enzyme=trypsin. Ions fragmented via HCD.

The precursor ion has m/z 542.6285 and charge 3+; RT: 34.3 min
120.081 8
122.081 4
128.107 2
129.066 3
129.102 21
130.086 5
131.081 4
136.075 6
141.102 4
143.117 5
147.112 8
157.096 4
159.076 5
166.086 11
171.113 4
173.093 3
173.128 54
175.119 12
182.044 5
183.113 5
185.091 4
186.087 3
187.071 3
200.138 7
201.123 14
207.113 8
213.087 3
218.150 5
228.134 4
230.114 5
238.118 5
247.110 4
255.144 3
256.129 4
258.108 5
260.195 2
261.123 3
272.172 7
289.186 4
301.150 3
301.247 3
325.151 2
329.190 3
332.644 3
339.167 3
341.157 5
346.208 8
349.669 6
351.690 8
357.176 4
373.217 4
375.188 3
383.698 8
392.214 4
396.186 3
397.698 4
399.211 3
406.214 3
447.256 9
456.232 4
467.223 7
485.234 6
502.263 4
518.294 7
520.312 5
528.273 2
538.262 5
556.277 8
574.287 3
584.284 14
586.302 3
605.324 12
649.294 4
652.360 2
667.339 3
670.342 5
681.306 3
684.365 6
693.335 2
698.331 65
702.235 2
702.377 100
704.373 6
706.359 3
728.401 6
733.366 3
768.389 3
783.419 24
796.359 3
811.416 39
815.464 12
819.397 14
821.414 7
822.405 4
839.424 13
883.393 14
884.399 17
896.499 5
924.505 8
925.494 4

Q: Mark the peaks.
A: y1 (147.112) | y2 (218.150) | y3 (289.186) | y4 (346.208) | y5 (447.256) | y6 (518.294) | y7 (605.324) | y8 (702.377) | y8++ (351.690) | y9 (815.464) | b5 (399.211) | b6 (456.232) | b7 (584.284) | b8 (698.331) | b8++ (349.669) | b9 (811.416) | b9++ (406.214) | b10 (924.505) | y1-H2O (129.102) | y1-NH3 (130.086) | y2-H2O (200.138) | y2-NH3 (201.123) | y8-H2O (684.365) | b8-NH3 (681.306) | b8-NH3++ (341.157) | b9-NH3++ (397.698) | a9 (783.419) | a10 (896.499) | GA internal (129.066) | SA-CO internal (131.081) | PS-CO internal (157.096) | SA internal (159.076) | AT internal (173.093) | PS internal (185.091) | GQ internal (186.087) | NI internal (228.134) | ATG internal (230.114) | PSA-H2O internal (238.118) | PSA internal (256.129) | ATGA internal (301.150) | PSAT internal (357.176) | PSATGA internal (485.234)

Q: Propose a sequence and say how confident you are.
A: GGRGAGQNIIPSATGAAK (prob. 99%)

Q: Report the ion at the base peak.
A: The peak at m/z 702.377 is the ion y8, which here means the last 8 residues (PSATGAAK), charge 1+.

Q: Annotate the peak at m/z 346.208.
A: That's y4 at m/z 346.208, in other words the last 4 residues (GAAK), charge 1+.

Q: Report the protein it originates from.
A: Glyceraldehyde-3-phosphate dehydrogenase (PANT1444_LOCUS10261, A0A7S0ELY2, Phaeocystis antarctica), residues 200 to 217.

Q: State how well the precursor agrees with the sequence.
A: Theoretical m/z = 542.6288, thus error = -0.5 ppm.